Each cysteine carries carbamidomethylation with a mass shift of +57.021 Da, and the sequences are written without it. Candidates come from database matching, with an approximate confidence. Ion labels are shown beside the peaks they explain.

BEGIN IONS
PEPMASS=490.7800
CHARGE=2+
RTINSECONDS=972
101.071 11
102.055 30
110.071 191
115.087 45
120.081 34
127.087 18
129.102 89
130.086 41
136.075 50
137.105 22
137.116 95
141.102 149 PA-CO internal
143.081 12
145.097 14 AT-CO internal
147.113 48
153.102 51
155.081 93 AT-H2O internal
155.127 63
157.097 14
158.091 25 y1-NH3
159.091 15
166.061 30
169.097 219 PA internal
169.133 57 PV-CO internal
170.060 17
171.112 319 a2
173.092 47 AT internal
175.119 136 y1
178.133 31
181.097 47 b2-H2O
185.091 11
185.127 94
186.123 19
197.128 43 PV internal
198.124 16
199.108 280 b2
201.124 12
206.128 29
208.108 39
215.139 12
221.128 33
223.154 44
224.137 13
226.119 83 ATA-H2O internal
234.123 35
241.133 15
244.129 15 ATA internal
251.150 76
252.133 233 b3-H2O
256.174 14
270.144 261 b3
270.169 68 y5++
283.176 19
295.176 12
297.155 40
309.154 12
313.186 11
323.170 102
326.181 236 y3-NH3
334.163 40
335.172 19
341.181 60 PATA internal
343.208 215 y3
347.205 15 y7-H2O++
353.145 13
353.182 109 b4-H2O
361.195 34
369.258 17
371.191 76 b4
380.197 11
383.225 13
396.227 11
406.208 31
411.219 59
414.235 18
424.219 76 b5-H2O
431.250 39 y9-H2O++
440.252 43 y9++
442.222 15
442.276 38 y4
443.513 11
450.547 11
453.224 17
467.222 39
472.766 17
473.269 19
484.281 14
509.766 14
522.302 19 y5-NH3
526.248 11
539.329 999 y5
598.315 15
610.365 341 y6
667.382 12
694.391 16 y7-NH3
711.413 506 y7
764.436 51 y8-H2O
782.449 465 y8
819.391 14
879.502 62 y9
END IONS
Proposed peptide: TPATAPVPAR (very strong, 99%)
Chemical formula: C43H73N13O13; Precursor mass error: +0.4 ppm; Intensity explained: 73%; Bonds covered: 8 of 9; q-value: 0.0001; Taxon: Homo sapiens

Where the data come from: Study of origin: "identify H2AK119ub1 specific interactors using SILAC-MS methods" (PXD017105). Species of origin: Homo sapiens. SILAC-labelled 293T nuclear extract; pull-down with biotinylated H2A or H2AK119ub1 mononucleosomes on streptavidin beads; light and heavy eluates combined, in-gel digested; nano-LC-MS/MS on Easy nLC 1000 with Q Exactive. Peptides were produced with trypsin as the protease. Note that the data were acquired on Q Exactive with HCD fragmentation.